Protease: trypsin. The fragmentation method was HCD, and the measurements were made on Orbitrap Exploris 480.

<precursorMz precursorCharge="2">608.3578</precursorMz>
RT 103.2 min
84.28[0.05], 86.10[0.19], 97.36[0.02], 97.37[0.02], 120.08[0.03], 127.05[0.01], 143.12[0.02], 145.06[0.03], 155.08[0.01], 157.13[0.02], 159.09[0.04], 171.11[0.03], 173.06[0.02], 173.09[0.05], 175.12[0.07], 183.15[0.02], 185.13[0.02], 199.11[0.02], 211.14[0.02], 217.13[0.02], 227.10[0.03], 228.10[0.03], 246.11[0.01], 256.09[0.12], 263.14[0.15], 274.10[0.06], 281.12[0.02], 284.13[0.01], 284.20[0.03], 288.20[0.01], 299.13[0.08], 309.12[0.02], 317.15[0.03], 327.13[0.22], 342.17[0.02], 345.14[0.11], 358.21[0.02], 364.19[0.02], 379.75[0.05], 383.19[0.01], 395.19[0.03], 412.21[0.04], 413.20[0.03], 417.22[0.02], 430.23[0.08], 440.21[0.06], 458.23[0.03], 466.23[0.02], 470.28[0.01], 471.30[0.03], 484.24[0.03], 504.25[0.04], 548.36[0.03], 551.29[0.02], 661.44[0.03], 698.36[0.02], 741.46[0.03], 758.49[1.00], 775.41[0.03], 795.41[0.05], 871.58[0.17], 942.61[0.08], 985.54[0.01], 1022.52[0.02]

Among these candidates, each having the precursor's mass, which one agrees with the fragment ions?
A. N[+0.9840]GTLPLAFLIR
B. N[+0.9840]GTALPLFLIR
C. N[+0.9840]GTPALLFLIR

Option: B; peptide: N[+0.9840]GTALPLFLIR. For the b and y ions, the match counts are 7 for A, 12 for B and 7 for C.

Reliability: 99%
Annotated peaks: 86.10 -> immonium L/I | 120.08 -> immonium F | 145.06 -> a2 | 155.08 -> int(TA-H2O) | 157.13 -> int(AL-CO) | 173.06 -> b2 | 173.09 -> int(TA) | 175.12 -> y1 | 183.15 -> int(LP-CO) | 185.13 -> int(AL) | 211.14 -> int(LP) | 246.11 -> a3 | 256.09 -> b3-H2O | 274.10 -> b3 | 288.20 -> y2 | 317.15 -> a4 | 327.13 -> b4-H2O | 345.14 -> b4 | 358.21 -> int(PLF) | 379.75 -> y6++ | 430.23 -> a5 | 440.21 -> b5-H2O | 458.23 -> b5 | 471.30 -> int(LPLF) | 548.36 -> y4 | 661.44 -> y5 | 741.46 -> y6-NH3 | 758.49 -> y6 | 871.58 -> y7 | 942.61 -> y8